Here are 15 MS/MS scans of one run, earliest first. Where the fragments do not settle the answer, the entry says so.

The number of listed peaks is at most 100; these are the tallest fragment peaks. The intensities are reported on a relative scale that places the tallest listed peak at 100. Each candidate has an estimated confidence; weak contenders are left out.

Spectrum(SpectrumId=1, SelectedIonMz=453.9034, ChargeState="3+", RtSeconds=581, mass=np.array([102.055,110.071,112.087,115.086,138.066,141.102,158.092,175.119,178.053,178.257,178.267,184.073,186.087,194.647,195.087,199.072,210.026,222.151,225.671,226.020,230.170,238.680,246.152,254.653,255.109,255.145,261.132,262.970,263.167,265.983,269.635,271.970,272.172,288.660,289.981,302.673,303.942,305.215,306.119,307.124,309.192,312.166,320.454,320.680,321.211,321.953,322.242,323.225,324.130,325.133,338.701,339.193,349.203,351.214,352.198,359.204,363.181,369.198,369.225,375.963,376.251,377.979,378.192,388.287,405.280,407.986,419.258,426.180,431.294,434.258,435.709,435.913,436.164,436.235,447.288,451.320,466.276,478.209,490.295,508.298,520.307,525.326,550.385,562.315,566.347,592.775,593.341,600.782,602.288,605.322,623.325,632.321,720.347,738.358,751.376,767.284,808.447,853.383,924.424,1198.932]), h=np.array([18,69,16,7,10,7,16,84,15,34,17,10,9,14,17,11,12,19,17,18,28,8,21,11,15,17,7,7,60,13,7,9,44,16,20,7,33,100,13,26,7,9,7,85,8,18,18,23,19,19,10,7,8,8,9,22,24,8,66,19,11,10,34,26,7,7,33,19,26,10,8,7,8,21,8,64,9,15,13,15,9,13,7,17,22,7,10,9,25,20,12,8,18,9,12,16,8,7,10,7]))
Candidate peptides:
1) [+304.2071]-NADDDRPPR (very high)
Precursor mass error: +1.5 ppm
Cleavages seen: 8 of 8
Protein: Eukaryotic translation initiation factor 3 subunit A (Eif3a, P23116)
Protein positions: 991-999
Taxon: Mus musculus
Order not shown by the fragments: none
Annotated peaks: 175.119 = y_1, 272.172 = y_2, 369.225 = y_3, 525.326 = y_4, 263.167 = y_4++, 320.680 = y_5++, 378.192 = y_6++, 435.709 = y_7++, 419.258 = b_1, 490.295 = b_2, 605.322 = b_3, 720.347 = b_4, 158.092 = y_1-NH3, 255.145 = y_2-NH3, 351.214 = y_3-H2O, 352.198 = y_3-NH3, 508.298 = y_4-NH3, 254.653 = y_4-NH3++, 623.325 = y_5-NH3, 312.166 = y_5-NH3++, 738.358 = y_6-NH3, 853.383 = y_7-NH3, 924.424 = y_8-NH3, 112.087 = imm. R-NH3, 305.215 = tag ion

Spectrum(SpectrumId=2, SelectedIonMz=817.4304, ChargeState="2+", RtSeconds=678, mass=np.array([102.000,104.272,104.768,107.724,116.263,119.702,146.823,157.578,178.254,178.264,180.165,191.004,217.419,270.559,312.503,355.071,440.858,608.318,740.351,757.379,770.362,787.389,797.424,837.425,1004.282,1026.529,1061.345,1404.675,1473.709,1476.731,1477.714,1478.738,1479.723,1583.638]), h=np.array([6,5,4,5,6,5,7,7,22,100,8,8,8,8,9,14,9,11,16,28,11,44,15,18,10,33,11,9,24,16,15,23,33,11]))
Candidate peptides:
1) [+304.2071]-STDTQPAQTQPR (low)
Annotated peaks: 797.424 = y_7, 1026.529 = y_9, 608.318 = b_3, 837.425 = b_5

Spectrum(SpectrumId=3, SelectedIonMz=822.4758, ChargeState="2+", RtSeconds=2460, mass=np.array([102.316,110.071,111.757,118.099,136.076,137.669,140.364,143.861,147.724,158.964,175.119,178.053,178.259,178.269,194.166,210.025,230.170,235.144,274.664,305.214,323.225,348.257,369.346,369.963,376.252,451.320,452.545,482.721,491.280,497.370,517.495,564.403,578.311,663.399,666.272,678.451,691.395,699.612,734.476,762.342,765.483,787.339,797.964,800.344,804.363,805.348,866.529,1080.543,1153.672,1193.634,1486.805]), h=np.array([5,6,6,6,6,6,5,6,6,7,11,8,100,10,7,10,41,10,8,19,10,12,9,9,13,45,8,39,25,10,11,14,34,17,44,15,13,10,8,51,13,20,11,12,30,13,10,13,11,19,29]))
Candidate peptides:
1) [+304.2071]-ADSISTSNIK[+304.2071] (very high)
Precursor mass error: -1.0 ppm
Cleavages seen: 9 of 9
Protein: Nuclear cap-binding protein subunit 3 (Ncbp3, Q8BZR9)
Protein positions: 437-446
Taxon: Mus musculus
Order not shown by the fragments: none
Annotated peaks: 451.320 = y_1, 564.403 = y_2, 678.451 = y_3, 765.483 = y_4, 866.529 = y_5, 1153.672 = y_8, 376.252 = b_1, 491.280 = b_2, 578.311 = b_3, 691.395 = b_4, 1080.543 = b_8, 1193.634 = b_9, 348.257 = a_1, 663.399 = a_4, 305.214 = tag ion

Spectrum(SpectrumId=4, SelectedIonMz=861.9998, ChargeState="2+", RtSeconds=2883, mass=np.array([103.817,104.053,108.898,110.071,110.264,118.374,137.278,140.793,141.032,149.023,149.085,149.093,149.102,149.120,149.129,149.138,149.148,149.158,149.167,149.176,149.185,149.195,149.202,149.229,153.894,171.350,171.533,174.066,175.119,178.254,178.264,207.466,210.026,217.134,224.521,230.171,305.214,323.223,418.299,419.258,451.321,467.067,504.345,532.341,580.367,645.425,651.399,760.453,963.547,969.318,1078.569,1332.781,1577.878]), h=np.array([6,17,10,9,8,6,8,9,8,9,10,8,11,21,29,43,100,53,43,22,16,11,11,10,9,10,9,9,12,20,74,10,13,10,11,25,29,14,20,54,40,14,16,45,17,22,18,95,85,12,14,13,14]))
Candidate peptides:
1) [+304.2071]-NLIDPNTAEK[+304.2071] (very high)
Precursor mass error: +2.4 ppm
Cleavages seen: 7 of 9
Protein: Microtubule-actin cross-linking factor 1, isoforms 1/2/3/4 (Macf1, Q9QXZ0)
Protein positions: 1703-1712
Taxon: Mus musculus
Order not shown by the fragments: P5-T7
Annotated peaks: 451.321 = y_1, 580.367 = y_2, 651.399 = y_3, 963.547 = y_6, 1078.569 = y_7, 419.258 = b_1, 532.341 = b_2, 645.425 = b_3, 760.453 = b_4, 504.345 = a_2, 305.214 = tag ion

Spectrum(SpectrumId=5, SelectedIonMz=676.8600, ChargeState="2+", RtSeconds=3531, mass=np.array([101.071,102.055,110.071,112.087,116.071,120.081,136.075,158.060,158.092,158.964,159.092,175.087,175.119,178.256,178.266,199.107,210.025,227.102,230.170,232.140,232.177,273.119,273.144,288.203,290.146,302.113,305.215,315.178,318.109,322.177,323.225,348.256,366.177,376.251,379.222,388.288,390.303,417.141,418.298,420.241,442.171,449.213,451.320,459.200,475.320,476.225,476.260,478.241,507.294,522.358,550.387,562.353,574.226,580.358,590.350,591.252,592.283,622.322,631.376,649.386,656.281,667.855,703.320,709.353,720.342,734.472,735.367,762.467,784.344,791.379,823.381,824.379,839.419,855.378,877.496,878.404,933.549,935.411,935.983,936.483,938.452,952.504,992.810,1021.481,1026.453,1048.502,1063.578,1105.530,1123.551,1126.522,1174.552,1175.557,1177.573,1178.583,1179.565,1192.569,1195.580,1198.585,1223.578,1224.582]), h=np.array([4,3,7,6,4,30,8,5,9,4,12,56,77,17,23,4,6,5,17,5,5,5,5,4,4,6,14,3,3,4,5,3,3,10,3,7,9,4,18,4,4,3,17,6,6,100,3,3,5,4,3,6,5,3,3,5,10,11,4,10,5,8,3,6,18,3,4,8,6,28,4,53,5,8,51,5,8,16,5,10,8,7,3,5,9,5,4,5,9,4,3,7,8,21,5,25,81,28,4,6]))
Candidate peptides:
1) [+304.2071]-LGSSLDWDR (very high)
Precursor mass error: -0.2 ppm
Cleavages seen: 8 of 8
Protein: Valine--tRNA ligase (Vars1, Q9Z1Q9)
Protein positions: 433-441
Taxon: Mus musculus
Order not shown by the fragments: none
Annotated peaks: 175.119 = y_1, 290.146 = y_2, 476.225 = y_3, 591.252 = y_4, 878.404 = y_7, 418.298 = b_1, 475.320 = b_2, 562.353 = b_3, 649.386 = b_4, 762.467 = b_5, 877.496 = b_6, 1063.578 = b_7, 158.092 = y_1-NH3, 273.119 = y_2-NH3, 459.200 = y_3-NH3, 574.226 = y_4-NH3, 631.376 = b_4-H2O, 390.303 = a_1, 734.472 = a_5, 667.855 = prec-H2O++, 417.141 = internal DWD, 112.087 = imm. R-NH3, 159.092 = imm. W, 305.215 = tag ion

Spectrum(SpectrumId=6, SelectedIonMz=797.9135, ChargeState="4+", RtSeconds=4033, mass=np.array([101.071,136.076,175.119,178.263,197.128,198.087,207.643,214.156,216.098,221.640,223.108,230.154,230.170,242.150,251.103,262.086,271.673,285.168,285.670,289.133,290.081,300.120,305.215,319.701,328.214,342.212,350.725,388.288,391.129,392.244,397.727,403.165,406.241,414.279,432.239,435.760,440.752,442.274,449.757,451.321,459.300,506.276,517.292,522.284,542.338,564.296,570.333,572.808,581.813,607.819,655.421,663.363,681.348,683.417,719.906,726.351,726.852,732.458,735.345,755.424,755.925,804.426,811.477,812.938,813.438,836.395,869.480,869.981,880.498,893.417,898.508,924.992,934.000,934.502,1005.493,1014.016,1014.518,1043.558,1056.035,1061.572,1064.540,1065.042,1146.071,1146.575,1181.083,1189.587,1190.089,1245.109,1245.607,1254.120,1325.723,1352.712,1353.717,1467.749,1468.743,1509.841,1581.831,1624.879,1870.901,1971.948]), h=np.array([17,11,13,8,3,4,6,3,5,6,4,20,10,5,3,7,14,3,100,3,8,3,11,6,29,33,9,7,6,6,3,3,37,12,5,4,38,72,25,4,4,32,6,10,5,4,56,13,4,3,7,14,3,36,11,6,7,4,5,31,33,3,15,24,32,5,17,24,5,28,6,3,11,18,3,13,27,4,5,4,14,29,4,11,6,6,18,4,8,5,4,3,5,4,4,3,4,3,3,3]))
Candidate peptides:
1) [+304.2071]-HQIQSYTC[+57.0215]EIDALK[+304.2071]GTNDSLMR (very high)
Precursor mass error: -0.1 ppm
Cleavages seen: 18 of 21
Protein: Desmin (Des, P31001)
Protein positions: 325-346
Taxon: Mus musculus
Order not shown by the fragments: N17-D18, S19-M21
Annotated peaks: 175.119 = y_1, 506.276 = y_4, 735.345 = y_6, 836.395 = y_7, 893.417 = y_8, 1325.723 = y_9, 663.363 = y_9++, 719.906 = y_10++, 1509.841 = y_11, 755.424 = y_11++, 1624.879 = y_12, 812.938 = y_12++, 869.480 = y_13++, 934.000 = y_14++, 1014.016 = y_15++, 1064.540 = y_16++, 1146.071 = y_17++, 1189.587 = y_18++, 442.274 = b_1, 221.640 = b_1++, 570.333 = b_2, 285.670 = b_2++, 683.417 = b_3, 342.212 = b_3++, 811.477 = b_4, 406.241 = b_4++, 898.508 = b_5, 449.757 = b_5++, 1061.572 = b_6, 581.813 = b_7++, 726.351 = b_9++, 289.133 = y_2-NH3, 804.426 = y_12-NH3++, 924.992 = y_14-H2O++, 1056.035 = y_16-NH3++, 1181.083 = y_18-NH3++, 1245.109 = y_19-NH3++, 397.727 = b_4-NH3++, 880.498 = b_5-H2O, 440.752 = b_5-H2O++, 1043.558 = b_6-H2O, 522.284 = b_6-H2O++, 572.808 = b_7-H2O++, 414.279 = a_1, 542.338 = a_2, 655.421 = a_3, 198.087 = internal QS-H2O, 214.156 = internal QI-CO, 216.098 = internal QS, 223.108 = internal SY-CO, 242.150 = internal QI, 251.103 = internal SY, 262.086 = internal TC[+57.0215], 290.081 = internal C[+57.0215]E, 391.129 = internal TC[+57.0215]E, 403.165 = internal C[+57.0215]EI, 732.458 = internal DALK[+304.2071], 101.071 = imm. Q, 136.076 = imm. Y, 305.215 = tag ion, 726.852 = b_9++ 13C, 755.925 = y_11++ 13C, 813.438 = y_12++ 13C, 869.981 = y_13++ 13C, 934.502 = y_14++ 13C, 1014.518 = y_15++ 13C, 1065.042 = y_16++ 13C, 1146.575 = y_17++ 13C, 1245.607 = y_19-NH3++ 13C

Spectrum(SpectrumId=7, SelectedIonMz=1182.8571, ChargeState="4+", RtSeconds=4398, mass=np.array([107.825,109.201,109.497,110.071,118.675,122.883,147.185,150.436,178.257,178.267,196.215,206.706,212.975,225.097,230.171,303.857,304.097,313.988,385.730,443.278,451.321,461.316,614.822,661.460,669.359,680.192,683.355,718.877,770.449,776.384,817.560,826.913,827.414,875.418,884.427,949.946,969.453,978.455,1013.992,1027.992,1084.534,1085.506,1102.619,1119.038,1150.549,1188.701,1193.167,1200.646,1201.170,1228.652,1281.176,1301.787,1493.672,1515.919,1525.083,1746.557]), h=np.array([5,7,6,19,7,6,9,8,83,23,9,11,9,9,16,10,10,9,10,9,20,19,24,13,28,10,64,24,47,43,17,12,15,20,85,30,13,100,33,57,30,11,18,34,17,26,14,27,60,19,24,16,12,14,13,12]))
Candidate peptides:
1) [+304.2071]-RPPDAGGC[+57.0215]LHADTDMGVLC[+57.0215]PTGC[+57.0215]TLQQTLLNQERPIK[+304.2071] (very high)
Precursor mass error: +1.9 ppm
Cleavages seen: 19 of 36
Protein: Fibrinogen beta chain (Fgb, Q8K0E8)
Protein positions: 78-114
Taxon: Mus musculus
Order not shown by the fragments: P2-D4, A5-L9, P20-Q27, T28-L29, N31-E33, P35-I36
Annotated peaks: 451.321 = y_1, 661.460 = y_3, 817.560 = y_4, 1188.701 = y_7, 1301.787 = y_8, 1515.919 = y_10, 1201.170 = y_18++, 1281.176 = y_19++, 461.316 = b_1, 770.449 = b_4, 385.730 = b_4++, 1228.652 = b_9, 614.822 = b_9++, 683.355 = b_10++, 718.877 = b_11++, 776.384 = b_12++, 826.913 = b_13++, 884.427 = b_14++, 949.946 = b_15++, 978.455 = b_16++, 1027.992 = b_17++, 1084.534 = b_18++, 875.418 = b_14-H2O++, 969.453 = b_16-H2O++, 1200.646 = a_9, 304.097 = internal DMG, 110.071 = imm. H, 827.414 = b_13++ 13C

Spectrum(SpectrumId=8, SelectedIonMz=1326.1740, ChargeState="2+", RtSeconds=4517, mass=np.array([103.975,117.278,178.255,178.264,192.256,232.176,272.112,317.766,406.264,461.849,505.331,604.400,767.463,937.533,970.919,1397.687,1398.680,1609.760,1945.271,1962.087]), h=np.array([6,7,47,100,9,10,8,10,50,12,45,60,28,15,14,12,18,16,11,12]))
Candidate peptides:
1) [+304.2071]-TVVYSTSPDISFTFGEQNQAR (high)
Precursor mass error: +5.1 ppm
Cleavages seen: 6 of 20
Protein: Ecto-ADP-ribosyltransferase 3 (Art3, Q8R2G4)
Protein positions: 159-179
Taxon: Mus musculus
Order not shown by the fragments: S5-S7, P8-D9, I10-R21
Annotated peaks: 1397.687 = y_12, 1609.760 = y_14, 406.264 = b_1, 505.331 = b_2, 604.400 = b_3, 767.463 = b_4, 937.533 = b_6-H2O, 1398.680 = y_12 13C

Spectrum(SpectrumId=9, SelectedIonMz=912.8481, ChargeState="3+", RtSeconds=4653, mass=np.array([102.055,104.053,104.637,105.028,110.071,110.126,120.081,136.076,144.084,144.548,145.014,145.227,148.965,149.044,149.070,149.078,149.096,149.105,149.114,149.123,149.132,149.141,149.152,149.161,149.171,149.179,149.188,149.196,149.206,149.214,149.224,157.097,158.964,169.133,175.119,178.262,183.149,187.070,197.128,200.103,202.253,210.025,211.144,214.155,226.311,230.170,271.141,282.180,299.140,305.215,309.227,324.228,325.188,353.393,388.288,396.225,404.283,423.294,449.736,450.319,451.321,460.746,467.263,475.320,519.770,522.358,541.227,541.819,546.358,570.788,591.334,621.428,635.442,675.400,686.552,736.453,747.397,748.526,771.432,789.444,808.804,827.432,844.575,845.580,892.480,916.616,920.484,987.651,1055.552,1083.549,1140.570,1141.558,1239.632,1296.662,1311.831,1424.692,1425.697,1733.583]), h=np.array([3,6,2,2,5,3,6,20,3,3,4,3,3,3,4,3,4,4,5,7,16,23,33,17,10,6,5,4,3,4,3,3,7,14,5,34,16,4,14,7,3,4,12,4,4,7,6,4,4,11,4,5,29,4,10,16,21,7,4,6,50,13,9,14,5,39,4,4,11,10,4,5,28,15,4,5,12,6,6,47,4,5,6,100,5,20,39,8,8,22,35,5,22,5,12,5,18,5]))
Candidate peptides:
1) [+304.2071]-VAAENMYGVGEPVQAAPIIAK[+304.2071] (very high)
Precursor mass error: +1.7 ppm
Cleavages seen: 18 of 20
Protein: Titin (Ttn, A2ASS6)
Protein positions: 15646-15666
Taxon: Mus musculus
Order not shown by the fragments: P12-Q14
Annotated peaks: 451.321 = y_1, 522.358 = y_2, 635.442 = y_3, 748.526 = y_4, 845.580 = y_5, 423.294 = y_5++, 916.616 = y_6, 987.651 = y_7, 1311.831 = y_10, 404.283 = b_1, 475.320 = b_2, 546.358 = b_3, 675.400 = b_4, 789.444 = b_5, 920.484 = b_6, 1083.549 = b_7, 1140.570 = b_8, 1239.632 = b_9, 1296.662 = b_10, 1425.697 = b_11, 771.432 = b_5-H2O, 1055.552 = a_7, 157.097 = internal GV, 169.133 = internal PV-CO, 183.149 = internal PI-CO, 187.070 = internal GE, 197.128 = internal PV, 200.103 = internal QA, 211.144 = internal PI, 271.141 = internal QAA, 282.180 = internal API, 324.228 = internal PII, 325.188 = internal PVQ, 396.225 = internal PVQA, 467.263 = internal PVQAA, 102.055 = imm. E, 104.053 = imm. M, 136.076 = imm. Y, 305.215 = tag ion

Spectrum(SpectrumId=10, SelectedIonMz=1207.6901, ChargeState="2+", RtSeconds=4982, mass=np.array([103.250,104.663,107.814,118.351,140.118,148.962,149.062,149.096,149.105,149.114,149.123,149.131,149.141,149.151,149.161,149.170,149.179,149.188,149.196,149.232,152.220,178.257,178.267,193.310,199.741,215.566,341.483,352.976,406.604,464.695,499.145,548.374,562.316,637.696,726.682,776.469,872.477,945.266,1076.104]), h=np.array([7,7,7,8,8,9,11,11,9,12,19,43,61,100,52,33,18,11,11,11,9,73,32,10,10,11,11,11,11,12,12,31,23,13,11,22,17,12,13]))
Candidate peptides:
1) [+304.2071]-AGEPVNIPADVTGLPMPK[+304.2071] (low)
Annotated peaks: 548.374 = y_2, 776.469 = y_4, 562.316 = b_3, 872.477 = b_6

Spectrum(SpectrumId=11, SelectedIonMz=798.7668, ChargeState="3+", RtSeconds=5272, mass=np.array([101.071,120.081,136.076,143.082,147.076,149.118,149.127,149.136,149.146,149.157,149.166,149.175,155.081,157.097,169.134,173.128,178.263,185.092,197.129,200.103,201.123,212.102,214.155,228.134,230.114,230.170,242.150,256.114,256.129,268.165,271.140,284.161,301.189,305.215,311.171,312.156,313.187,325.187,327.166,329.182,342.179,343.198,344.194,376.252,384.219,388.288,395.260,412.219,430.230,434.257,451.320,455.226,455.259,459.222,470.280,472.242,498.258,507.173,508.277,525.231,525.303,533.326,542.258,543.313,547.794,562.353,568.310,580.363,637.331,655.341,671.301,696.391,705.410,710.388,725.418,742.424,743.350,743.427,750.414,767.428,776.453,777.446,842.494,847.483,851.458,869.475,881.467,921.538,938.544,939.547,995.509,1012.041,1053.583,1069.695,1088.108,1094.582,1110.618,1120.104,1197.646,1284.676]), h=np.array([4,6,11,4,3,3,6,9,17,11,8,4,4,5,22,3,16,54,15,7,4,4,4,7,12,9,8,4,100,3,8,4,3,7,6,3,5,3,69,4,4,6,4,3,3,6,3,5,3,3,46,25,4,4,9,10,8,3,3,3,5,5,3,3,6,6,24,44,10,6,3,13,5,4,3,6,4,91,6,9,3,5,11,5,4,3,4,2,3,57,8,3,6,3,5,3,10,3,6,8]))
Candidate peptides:
1) [+42.0106]-AAAAQLSLTQLSSGNPVYEK[+304.2071] (very high)
Precursor mass error: +0.9 ppm
Cleavages seen: 16 of 19
Protein: Epidermal growth factor receptor substrate 15 (Eps15, P42567)
Protein positions: 2-21
Taxon: Mus musculus
Order not shown by the fragments: A1-A2, L8-T9, Q10-L11
Annotated peaks: 451.320 = y_1, 580.363 = y_2, 743.427 = y_3, 842.494 = y_4, 939.547 = y_5, 470.280 = y_5++, 1053.583 = y_6, 185.092 = b_2, 256.129 = b_3, 327.166 = b_4, 455.226 = b_5, 568.310 = b_6, 655.341 = b_7, 869.475 = b_9, 1110.618 = b_11, 1197.646 = b_12, 1284.676 = b_13, 562.353 = y_2-H2O, 725.418 = y_3-H2O, 921.538 = y_5-H2O, 637.331 = b_7-H2O, 750.414 = b_8-H2O, 851.458 = b_9-H2O, 157.097 = a_2, 228.134 = a_3, 143.082 = internal AA, 169.134 = internal PV-CO, 173.128 = internal LS-CO, 197.129 = internal PV, 200.103 = internal AQ, 201.123 = internal LS, 212.102 = internal NP, 214.155 = internal QL-CO, 230.114 = internal TQ, 242.150 = internal QL, 271.140 = internal AAQ, 311.171 = internal NPV, 313.187 = internal AQL, 325.187 = internal LTQ-H2O, 329.182 = internal QLS, 342.179 = internal AAAQ, 343.198 = internal LTQ, 430.230 = internal SLTQ, 101.071 = imm. Q, 136.076 = imm. Y, 305.215 = tag ion

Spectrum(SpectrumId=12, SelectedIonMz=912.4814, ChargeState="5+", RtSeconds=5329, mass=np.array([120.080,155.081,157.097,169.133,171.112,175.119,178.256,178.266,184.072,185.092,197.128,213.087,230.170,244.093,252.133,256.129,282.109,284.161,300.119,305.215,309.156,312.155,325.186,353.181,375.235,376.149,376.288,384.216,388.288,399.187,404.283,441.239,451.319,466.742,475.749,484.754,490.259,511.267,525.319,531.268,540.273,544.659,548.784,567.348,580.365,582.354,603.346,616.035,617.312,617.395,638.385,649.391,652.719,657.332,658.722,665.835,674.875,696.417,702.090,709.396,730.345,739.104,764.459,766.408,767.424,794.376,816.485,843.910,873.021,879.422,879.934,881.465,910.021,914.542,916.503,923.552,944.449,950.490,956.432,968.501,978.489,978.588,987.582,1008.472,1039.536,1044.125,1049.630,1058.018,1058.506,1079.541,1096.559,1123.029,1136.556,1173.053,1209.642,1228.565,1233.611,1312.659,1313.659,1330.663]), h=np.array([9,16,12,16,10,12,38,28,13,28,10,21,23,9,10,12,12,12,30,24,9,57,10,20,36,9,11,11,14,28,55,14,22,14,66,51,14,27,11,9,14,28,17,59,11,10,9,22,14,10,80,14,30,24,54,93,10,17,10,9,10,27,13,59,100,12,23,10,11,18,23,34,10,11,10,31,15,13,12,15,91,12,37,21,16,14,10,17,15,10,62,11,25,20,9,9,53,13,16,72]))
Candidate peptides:
1) [+304.2071]-VYAENSAGLSSPSDPSK[+304.2071]FTLAVSPVDPPGTPDYIDVTR (very high)
Precursor mass error: +6.4 ppm
Cleavages seen: 19 of 37
Protein: Titin (Ttn, A2ASS6)
Protein positions: 29620-29657
Taxon: Mus musculus
Order not shown by the fragments: S10-D26, P31-D32, V36-T37
Annotated peaks: 175.119 = y_1, 375.235 = y_3, 490.259 = y_4, 603.346 = y_5, 766.408 = y_6, 978.489 = y_8, 1079.541 = y_9, 540.273 = y_9++, 1136.556 = y_10, 1233.611 = y_11, 617.312 = y_11++, 1330.663 = y_12, 665.835 = y_12++, 404.283 = b_1, 567.348 = b_2, 638.385 = b_3, 767.424 = b_4, 881.465 = b_5, 968.501 = b_6, 1039.536 = b_7, 1096.559 = b_8, 1209.642 = b_9, 531.268 = y_9-H2O++, 1312.659 = y_12-H2O, 950.490 = b_6-H2O, 376.288 = a_1, 155.081 = internal PG, 157.097 = internal SP-CO, 169.133 = internal PV-CO, 171.112 = internal GL, 185.092 = internal SP, 197.128 = internal PV, 213.087 = internal DP, 244.093 = internal EN, 252.133 = internal PPG, 256.129 = internal PGT, 282.109 = internal PSD-H2O, 284.161 = internal VSP, 300.119 = internal PSD, 312.155 = internal PVD, 353.181 = internal PPGT, 376.149 = internal PDY, 399.187 = internal SPVD, 617.395 = internal PSK[+304.2071], 764.459 = internal PSK[+304.2071]F, 916.503 = internal PSDPSK[+304.2071], 978.588 = internal PSK[+304.2071]FTL, 120.080 = imm. F, 305.215 = tag ion, 1313.659 = y_12-H2O 13C

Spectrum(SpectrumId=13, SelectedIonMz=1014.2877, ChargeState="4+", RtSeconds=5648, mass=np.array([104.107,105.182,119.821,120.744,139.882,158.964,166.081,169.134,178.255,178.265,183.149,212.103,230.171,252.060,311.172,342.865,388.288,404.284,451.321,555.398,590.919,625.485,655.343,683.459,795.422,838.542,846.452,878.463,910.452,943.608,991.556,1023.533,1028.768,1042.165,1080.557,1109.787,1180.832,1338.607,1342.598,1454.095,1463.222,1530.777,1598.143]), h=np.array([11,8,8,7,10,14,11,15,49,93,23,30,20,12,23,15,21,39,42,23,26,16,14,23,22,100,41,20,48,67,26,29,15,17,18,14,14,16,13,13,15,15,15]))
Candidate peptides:
1) [+304.2071]-TM[+15.9949]LEDLGMDDEGDDDPVPLPNVNAAILK[+304.2071]K[+304.2071] (high)
Precursor mass error: +2.7 ppm
Cleavages seen: 10 of 28
Protein: S-phase kinase-associated protein 1 (Skp1, Q9WTX5)
Protein positions: 29-57
Taxon: Mus musculus
Order not shown by the fragments: T1-E4, M8-V17, P18-L19, P20-V22, N23-A24, I26-K28
Annotated peaks: 451.321 = y_1, 1109.787 = y_4, 555.398 = y_4++, 1180.832 = y_5, 590.919 = y_5++, 683.459 = y_7++, 838.542 = y_10++, 943.608 = y_12++, 795.422 = b_4, 910.452 = b_5, 1023.533 = b_6, 1080.557 = b_7, 846.452 = b_5-CH4SO, 311.172 = internal PNV

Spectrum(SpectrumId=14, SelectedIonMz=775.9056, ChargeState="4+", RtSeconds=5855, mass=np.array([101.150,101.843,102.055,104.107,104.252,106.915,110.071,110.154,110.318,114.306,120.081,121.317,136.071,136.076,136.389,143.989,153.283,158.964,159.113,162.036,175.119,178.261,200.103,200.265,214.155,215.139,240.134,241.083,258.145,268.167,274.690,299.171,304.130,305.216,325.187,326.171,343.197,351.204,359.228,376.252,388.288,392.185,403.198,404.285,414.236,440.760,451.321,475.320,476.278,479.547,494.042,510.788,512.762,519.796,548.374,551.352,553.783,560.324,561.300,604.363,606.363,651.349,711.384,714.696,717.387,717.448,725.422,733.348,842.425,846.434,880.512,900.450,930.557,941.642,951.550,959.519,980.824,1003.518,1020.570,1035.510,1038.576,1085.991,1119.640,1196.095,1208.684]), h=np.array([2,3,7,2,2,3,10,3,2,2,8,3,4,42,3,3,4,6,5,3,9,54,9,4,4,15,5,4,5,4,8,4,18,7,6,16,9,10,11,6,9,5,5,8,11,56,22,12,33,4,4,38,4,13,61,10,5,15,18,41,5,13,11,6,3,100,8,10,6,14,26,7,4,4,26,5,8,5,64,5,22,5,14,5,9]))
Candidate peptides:
1) [+304.2071]-VFC[+57.0215]MTEEELK[+304.2071]EHLLGDSAIDR (high)
Precursor mass error: +2.2 ppm
Cleavages seen: 9 of 20
Protein: Actin-histidine N-methyltransferase (Setd3, Q91WC0)
Protein positions: 387-407
Taxon: Mus musculus
Order not shown by the fragments: T5-H12, G15-D16, S17-D20
Annotated peaks: 175.119 = y_1, 561.300 = y_5, 733.348 = y_7, 846.434 = y_8, 959.519 = y_9, 404.285 = b_1, 551.352 = b_2, 711.384 = b_3, 842.425 = b_4, 714.696 = b_12+++, 102.055 = imm. E, 110.071 = imm. H, 120.081 = imm. F, 305.216 = tag ion

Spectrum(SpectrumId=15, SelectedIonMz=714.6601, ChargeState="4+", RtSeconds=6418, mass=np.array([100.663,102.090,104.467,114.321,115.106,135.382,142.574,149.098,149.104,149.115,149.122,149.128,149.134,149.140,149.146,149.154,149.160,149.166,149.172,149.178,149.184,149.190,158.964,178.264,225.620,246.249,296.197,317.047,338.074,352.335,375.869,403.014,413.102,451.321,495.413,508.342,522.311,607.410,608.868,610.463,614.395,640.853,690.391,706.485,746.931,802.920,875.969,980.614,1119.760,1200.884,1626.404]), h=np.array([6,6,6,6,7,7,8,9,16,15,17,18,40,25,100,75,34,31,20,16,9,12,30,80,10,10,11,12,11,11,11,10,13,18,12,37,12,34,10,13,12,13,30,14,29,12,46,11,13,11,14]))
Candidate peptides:
1) [+304.2071]-SDEPK[+304.2071]DVIEEVTQAVVGK[+304.2071] (high)
Precursor mass error: +0.1 ppm
Cleavages seen: 8 of 17
Protein: Golgb1 protein (Golgb1, B2RWW2)
Protein positions: 1767-1784
Taxon: Mus musculus
Order not shown by the fragments: S1-D6, V11-A14
Annotated peaks: 451.321 = y_1, 508.342 = y_2, 607.410 = y_3, 706.485 = y_4, 640.853 = b_6++, 690.391 = b_7++, 746.931 = b_8++, 875.969 = b_10++, 608.868 = y_9-H2O++

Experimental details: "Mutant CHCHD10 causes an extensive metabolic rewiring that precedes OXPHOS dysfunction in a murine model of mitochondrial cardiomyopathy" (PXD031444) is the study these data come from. This one is from Mus musculus. Experimental condition: material: heart. Enzymatic digestion was performed using trypsin. Mass spectrometer: Orbitrap Fusion Lumos. Fragmentation method: HCD.